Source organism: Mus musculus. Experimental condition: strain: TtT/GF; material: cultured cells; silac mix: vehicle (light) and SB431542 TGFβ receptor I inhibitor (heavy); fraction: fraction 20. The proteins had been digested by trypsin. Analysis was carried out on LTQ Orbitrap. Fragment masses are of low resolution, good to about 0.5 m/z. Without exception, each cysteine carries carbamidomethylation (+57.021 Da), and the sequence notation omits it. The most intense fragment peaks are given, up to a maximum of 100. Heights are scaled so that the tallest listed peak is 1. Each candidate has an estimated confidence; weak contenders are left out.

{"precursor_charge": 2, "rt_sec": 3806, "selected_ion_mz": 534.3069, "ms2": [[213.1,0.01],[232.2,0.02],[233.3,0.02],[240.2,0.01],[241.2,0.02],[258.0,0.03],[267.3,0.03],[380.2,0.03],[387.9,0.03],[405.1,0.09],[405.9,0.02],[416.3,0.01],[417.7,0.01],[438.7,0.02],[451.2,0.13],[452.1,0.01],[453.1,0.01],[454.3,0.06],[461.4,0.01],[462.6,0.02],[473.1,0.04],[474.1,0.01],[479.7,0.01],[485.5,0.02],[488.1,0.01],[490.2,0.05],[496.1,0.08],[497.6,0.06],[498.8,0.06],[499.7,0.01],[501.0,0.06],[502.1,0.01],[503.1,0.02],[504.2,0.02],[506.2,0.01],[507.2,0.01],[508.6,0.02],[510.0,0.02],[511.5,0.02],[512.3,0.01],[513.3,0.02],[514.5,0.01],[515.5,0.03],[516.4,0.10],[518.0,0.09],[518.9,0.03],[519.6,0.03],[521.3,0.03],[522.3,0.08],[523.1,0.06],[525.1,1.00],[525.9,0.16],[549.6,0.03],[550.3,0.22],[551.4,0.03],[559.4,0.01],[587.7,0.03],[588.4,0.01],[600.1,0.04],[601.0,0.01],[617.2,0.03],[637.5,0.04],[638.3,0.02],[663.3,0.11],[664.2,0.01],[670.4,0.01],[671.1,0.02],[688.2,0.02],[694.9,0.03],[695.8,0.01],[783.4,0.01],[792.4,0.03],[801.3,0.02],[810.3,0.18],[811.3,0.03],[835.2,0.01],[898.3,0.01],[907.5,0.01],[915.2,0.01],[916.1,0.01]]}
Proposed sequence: CPFIVALNK(+6)
ID confidence: 99%
Alternative assignments: none in contention
Calculated mass: 1066.5941 Da
Precursor error: +4.8 ppm
Intensity explained: 56%
Bonds covered: 7 of 8
Protein's organism: Mus musculus
Observed mass: 1066.599 Da
Residues whose order the peaks leave open: N8-K9
Peak annotations: 258.0 [b2] | 380.2 [y3] | 405.1 [b3] | 405.9 [b3+i] | 451.2 [y4] | 452.1 [y4+i] | 454.3 [y8(2+)] | 518.0 [b4] | 518.9 [b4+i] | 525.1 [parent-18(2+)] | 550.3 [y5] | 551.4 [y5+i] | 617.2 [b5] | 663.3 [y6] | 664.2 [y6+i] | 688.2 [b6] | 801.3 [b7] | 810.3 [y7] | 811.3 [y7+i]